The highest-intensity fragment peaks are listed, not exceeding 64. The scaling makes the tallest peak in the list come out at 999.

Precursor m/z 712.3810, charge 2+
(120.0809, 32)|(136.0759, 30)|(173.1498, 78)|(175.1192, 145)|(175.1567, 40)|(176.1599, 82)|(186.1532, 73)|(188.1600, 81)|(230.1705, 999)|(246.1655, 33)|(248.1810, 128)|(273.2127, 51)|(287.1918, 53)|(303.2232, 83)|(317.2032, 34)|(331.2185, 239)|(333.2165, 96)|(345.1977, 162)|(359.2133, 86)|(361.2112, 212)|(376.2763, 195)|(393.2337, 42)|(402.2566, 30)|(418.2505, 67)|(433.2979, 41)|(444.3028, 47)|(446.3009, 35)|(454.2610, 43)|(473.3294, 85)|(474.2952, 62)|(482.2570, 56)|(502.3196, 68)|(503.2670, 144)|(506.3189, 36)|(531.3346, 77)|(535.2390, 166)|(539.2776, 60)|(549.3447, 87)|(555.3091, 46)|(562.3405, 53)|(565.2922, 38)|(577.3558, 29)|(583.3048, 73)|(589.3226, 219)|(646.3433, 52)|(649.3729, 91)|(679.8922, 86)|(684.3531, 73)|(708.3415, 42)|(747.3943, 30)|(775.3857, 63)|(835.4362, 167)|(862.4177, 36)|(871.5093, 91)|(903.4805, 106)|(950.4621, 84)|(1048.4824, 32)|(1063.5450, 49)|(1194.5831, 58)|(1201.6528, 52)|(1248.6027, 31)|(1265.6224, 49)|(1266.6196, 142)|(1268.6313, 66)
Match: [TMT6plex]-MIDGESGEK[TMT6plex]
Conf.: confident
PTMs: a TMT 6/10/11-plex tag on the N-terminus and a TMT 6/10/11-plex tag on K9; Molecular formula: C54[13C]8H104N12[15N]2O21S; Error: +3.1 ppm; Matched intensity: 42%; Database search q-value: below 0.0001; Source protein: Voltage-dependent calcium channel subunit alpha-2/delta-1 (Cacna2d1, O08532); Protein positions: 578-586; Taxon: Mus musculus; Order not fixed by the main ion series: G7-E8
Explained peaks:
* 230.1705 = whole tag
* 333.2165 = a_1
* 361.2112 = b_1
* 376.2763 = y_1
* 446.3009 = a_2
* 474.2952 = b_2
* 562.3405 = y_3
* 589.3226 = b_3
* 646.3433 = b_4
* 649.3729 = y_4
* 747.3943 = a_5
* 775.3857 = b_5
* 835.4362 = y_6
* 862.4177 = b_6
* 950.4621 = y_7
* 1048.4824 = b_8
* 1063.5450 = y_8

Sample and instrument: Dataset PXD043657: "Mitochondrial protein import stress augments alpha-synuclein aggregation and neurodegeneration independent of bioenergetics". Source species: Mus musculus. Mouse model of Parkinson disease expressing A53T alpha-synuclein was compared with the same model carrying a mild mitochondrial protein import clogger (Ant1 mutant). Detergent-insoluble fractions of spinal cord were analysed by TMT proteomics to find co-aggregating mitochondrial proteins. Sample conditions: material: spinal cord, Triton X-100 insoluble fraction; extract: 0.5% Triton X-100 insoluble fraction. Enzyme used for proteolysis: trypsin. Recorded on Orbitrap Fusion Lumos.